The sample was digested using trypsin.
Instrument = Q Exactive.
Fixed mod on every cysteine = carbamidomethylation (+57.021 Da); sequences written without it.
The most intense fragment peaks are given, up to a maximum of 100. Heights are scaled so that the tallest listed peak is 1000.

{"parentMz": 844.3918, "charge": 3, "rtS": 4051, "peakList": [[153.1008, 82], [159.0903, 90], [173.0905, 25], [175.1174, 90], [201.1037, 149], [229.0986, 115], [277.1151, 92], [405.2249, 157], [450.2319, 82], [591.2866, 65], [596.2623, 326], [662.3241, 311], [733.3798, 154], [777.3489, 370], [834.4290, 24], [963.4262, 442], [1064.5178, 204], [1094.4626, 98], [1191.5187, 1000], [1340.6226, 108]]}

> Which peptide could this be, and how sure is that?
1. TAAKDFVTTEFEPMWDAADVMR - 99%

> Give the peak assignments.
175.1174: y1, 405.2249: y3, 591.2866: y5, 662.3241: y6, 777.3489: y7, 963.4262: y8, 1094.4626: y9, 1191.5187: y10, 596.2623: y10++, 173.0905: b2, 733.3798: b7, 834.4290: b8, 1064.5178: b10, 1340.6226: b12, 201.1037: int(PM-CO), 229.0986: int(PM), 277.1151: int(EF), 159.0903: imm W

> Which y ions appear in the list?
y1, y3, y5, y6, y7, y8, y9 and y10.

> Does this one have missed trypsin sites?
1 in total, after K4.

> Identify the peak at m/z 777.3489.
For m/z 777.3489, the assignment is y7: the last 7 residues (DAADVMR), charge 1+.